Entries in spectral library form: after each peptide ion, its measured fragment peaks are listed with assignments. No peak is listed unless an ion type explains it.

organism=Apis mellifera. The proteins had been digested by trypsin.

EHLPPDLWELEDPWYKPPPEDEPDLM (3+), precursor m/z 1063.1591
70.066 ... 0.56 <Imm-P>
86.097 ... 1.00 <Imm-L/I>
136.074 ... 0.14 <Imm-Y>
249.099 ... 0.34 <b2-H2O>
263.144 ... 0.38 <y2>
267.113 ... 0.56 <b2>
292.166 ... 0.31 <int(PPP)>
310.139 ... 0.14 <int(PPD)>
380.195 ... 0.70 <b3>
475.219 ... 0.16 <y4>
494.754 ... 0.26 <b8++>
536.240 ... 0.54 <int(PPPED)>
568.219 ... 0.28 <int(PPEDE)>
615.797 ... 0.15 <b10++>
665.278 ... 0.25 <int(PPPEDE)>
802.415 ... 0.31 <b7>
1042.434 ... 0.25 <y9>
1117.517 ... 0.19 <b9>
1139.484 ... 0.36 <y10>
1249.612 ... 0.16 <y11-H2O>
1267.594 ... 0.33 <y11>
1359.666 ... 0.18 <b11>
1456.695 ... 0.15 <b12-H2O>
1474.658 ... 0.27 <b12>
ID confidence: 99%

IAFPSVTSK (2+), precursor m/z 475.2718
70.066 ... 0.23 <Imm-P>
72.081 ... 0.17 <Imm-V>
84.082 ... 0.10 <Imm-K-NH3>
86.099 ... 0.77 <Imm-L/I>
87.100 ... 0.04 <Imm-L/I 13C>
120.081 ... 1.00 <Imm-F>
130.086 ... 0.06 <y1-NH3>
157.132 ... 0.31 <a2>
167.082 ... 0.08 <int(PS-H2O)>
185.092 ... 0.35 <int(PS)>
187.106 ... 0.06 <int(SV)>
201.125 ... 0.07 <int(VT)>
234.145 ... 0.11 <y2>
266.147 ... 0.09 <int(PSV-H2O)>
284.164 ... 0.03 <int(PSV)>
309.677 ... 0.18 <y6++>
335.193 ... 0.27 <y3>
385.210 ... 0.07 <int(PSVT)>
434.263 ... 0.03 <y4>
472.239 ... 0.05 <int(PSVTS)>
521.293 ... 0.12 <y5>
601.318 ... 0.03 <y6-NH3>
618.347 ... 0.47 <y6>
765.416 ... 0.17 <y7>
836.448 ... 0.05 <y8>
ID confidence: 99%

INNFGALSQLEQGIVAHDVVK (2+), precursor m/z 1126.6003
147.113 ... 0.38 <y1>
228.142 ... 0.31 <b2>
246.183 ... 0.32 <y2>
276.138 ... 0.15 <int(FGA)>
342.182 ... 0.48 <b3>
345.254 ... 0.11 <y3>
451.224 ... 0.12 <int(HDVV)>
460.273 ... 0.29 <y4>
589.310 ... 0.16 <y11-NH3++>
597.329 ... 0.31 <y5>
600.276 ... 0.34 <b6-NH3>
668.389 ... 0.52 <y6>
767.429 ... 0.23 <y7>
937.515 ... 0.52 <y9>
1041.499 ... 0.14 <b10-NH3>
1047.559 ... 0.17 <y10-H2O>
1058.535 ... 0.21 <b10>
1065.620 ... 0.24 <y10>
1118.122 ... 0.17 <precursor-NH3++>
1194.632 ... 0.14 <y11>
1307.726 ... 0.71 <y12>
1522.823 ... 1.00 <y14>
1635.917 ... 0.48 <y15>
ID confidence: 99%